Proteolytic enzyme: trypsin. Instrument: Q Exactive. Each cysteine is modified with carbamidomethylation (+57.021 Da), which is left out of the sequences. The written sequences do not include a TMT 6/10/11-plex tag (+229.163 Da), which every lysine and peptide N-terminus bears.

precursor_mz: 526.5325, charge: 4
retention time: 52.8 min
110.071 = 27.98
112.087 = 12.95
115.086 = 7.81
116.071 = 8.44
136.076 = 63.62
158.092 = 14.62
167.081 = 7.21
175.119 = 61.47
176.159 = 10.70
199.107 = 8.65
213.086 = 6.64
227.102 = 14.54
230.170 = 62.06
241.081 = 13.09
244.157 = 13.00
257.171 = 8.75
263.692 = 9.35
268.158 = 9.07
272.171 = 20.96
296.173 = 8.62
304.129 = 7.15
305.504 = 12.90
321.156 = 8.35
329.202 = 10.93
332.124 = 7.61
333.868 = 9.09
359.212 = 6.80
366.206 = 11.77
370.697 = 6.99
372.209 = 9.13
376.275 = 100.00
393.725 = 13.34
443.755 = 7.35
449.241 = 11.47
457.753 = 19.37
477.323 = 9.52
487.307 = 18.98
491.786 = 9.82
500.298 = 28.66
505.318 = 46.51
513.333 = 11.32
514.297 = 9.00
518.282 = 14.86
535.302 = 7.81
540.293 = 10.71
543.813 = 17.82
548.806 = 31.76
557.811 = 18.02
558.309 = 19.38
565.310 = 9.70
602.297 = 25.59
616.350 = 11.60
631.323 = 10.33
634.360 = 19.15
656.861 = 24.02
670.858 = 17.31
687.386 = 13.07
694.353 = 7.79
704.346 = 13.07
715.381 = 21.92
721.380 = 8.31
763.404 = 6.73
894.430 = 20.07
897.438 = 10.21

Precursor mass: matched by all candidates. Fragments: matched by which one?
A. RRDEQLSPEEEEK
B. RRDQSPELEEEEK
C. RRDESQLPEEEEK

Option A. b and y ions with a match: 12 for A, 6 for B and 9 for C.

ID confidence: 99%
Labelled peaks:
m/z 112.087: imm(R-NH3)
m/z 230.170: tag ion
m/z 244.157: y2-H2O^2
m/z 305.504: b5^3
m/z 329.202: b3^2
m/z 372.209: b7^3
m/z 376.275: y1
m/z 393.725: b4^2
m/z 449.241: b5-NH3^2
m/z 457.753: b5^2
m/z 487.307: y2-H2O
m/z 505.318: y2
m/z 514.297: b6^2
m/z 548.806: b7-H2O^2
m/z 557.811: b7^2
m/z 558.309: b7^2 13C
m/z 616.350: y3-H2O
m/z 634.360: y3
m/z 670.858: b9^2
m/z 763.404: y4